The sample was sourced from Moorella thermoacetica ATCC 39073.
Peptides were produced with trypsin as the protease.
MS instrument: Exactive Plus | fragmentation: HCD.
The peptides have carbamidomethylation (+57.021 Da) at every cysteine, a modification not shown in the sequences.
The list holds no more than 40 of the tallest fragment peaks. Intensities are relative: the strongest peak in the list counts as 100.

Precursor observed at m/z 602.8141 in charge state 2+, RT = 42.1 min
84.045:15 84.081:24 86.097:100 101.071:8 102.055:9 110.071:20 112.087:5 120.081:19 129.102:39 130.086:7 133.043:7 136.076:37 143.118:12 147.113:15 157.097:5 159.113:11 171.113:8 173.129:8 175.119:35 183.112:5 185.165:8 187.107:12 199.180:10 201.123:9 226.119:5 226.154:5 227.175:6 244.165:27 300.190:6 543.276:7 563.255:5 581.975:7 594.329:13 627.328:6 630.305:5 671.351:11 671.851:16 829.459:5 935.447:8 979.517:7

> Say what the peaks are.
84.081 (immonium K-NH3), 86.097 (immonium L/I), 120.081 (immonium F), 129.102 (a2), 130.086 (y1-NH3), 143.118 (int GI-CO), 147.113 (y1), 157.097 (b2), 171.113 (int GI), 226.154 (y2-H2O), 244.165 (y2), 543.276 (y5), 630.305 (y6), 935.447 (y9)

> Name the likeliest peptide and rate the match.
- VGIGTFSPSDPK 0.99

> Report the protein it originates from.
Putative serine protein kinase, PrkA (Moth_0510, Q2RL49), residues 198 to 209 (not unique: other genes encoding it, 2).

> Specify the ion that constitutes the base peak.
m/z 86.097 represents immonium L/I, namely the immonium ion of leucine or isoleucine.

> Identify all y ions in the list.
y1, y2, y5, y6 and y9.

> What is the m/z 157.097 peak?
m/z 157.097 = b2; the first 2 residues (VG), charge 1+.